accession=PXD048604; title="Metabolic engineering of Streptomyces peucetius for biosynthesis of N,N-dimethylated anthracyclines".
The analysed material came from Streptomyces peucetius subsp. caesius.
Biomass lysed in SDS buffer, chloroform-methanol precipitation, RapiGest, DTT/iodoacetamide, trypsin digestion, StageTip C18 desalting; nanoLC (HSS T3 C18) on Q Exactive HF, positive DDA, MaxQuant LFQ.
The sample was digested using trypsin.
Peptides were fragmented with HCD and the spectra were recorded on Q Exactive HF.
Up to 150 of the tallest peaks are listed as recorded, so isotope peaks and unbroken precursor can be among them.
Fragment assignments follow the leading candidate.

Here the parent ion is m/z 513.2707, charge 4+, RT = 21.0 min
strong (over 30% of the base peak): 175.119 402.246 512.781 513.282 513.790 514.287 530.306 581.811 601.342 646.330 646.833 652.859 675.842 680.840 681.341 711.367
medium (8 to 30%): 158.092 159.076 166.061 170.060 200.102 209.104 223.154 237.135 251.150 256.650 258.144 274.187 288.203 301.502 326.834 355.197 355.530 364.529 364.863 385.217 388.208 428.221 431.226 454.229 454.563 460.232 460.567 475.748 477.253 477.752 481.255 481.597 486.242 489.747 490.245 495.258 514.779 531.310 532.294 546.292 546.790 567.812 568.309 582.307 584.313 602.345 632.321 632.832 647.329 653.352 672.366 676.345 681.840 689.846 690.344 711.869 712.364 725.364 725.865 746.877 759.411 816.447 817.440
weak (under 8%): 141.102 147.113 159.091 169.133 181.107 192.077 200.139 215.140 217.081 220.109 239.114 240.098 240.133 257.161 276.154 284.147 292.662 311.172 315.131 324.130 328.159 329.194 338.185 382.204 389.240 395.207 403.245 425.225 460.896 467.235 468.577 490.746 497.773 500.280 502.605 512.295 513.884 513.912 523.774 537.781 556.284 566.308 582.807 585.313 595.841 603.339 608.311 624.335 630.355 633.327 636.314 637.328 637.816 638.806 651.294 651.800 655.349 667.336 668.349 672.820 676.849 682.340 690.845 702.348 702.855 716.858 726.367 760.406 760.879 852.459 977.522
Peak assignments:
175.119 → y1 +R
274.187 → y2 +V
402.246 → y3 +Q
530.306 → y4 +Q
601.342 → y5 +A
759.411 → y7 +SA
608.311 → y16(3+)
428.221 → b4
556.284 → b5 +Q
425.225 → b7(2+) +HR
489.747 → b8(2+) +E
326.834 → b8(3+)
546.292 → b9(2+) +L
364.529 → b9(3+)
581.811 → b10(2+) +A
388.208 → b10(3+)
646.330 → b11(2+) +E
431.226 → b11(3+)
689.846 → b12(2+) +S
460.232 → b12(3+)
725.364 → b13(2+) +A
760.879 → b14(2+) +A
158.092 → y1-NH3
257.161 → y2-NH3
385.217 → y3-NH3
512.295 → y4-H2O
584.313 → y5-NH3
292.662 → y5-NH3(2+)
655.349 → y6-NH3
537.781 → b9-NH3(2+)
637.328 → b11-H2O(2+)
637.816 → b11-NH3(2+)
680.840 → b12-H2O(2+)
716.858 → b13-NH3(2+)
159.076 → int(SA)
200.102 → int(AQ)
217.081 → int(ES)
364.863 → b9(3+) isotope
460.567 → b12(3+) isotope
490.245 → b8(2+) isotope
490.746 → b8(2+) 2nd isotope
531.310 → y4 isotope
546.790 → b9(2+) isotope
582.307 → b10(2+) isotope
582.807 → b10(2+) 2nd isotope
585.313 → y5-NH3 isotope
602.345 → y5 isotope
646.833 → b11(2+) isotope
647.329 → b11(2+) 2nd isotope
681.341 → b12-H2O(2+) isotope
681.840 → b12-H2O(2+) 2nd isotope
682.340 → b12-H2O(2+) 3rd isotope
690.344 → b12(2+) isotope
690.845 → b12(2+) 2nd isotope
725.865 → b13(2+) isotope
726.367 → b13(2+) 2nd isotope
What it could be:
1. RAAEQHRELAESAAQQVR (almost certain)
Mods: none; Elemental formula: C83H140N32O29; Calculated monoisotopic mass: 2049.0464 Da; Intensity explained: 48%; Cleavages seen: 14 of 17; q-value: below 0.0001; Source protein: Cellulose-binding protein (OGH68_25175, A0ABY6IFF8); Residues: 95-112; Observed mass: 2049.054 Da
Probable co-eluting peptide: AHDAQLIEK [z=2] - y1 147.113, b2 209.104, y2 276.154, b3 324.130, y3 389.240, b6 636.314, y7 816.447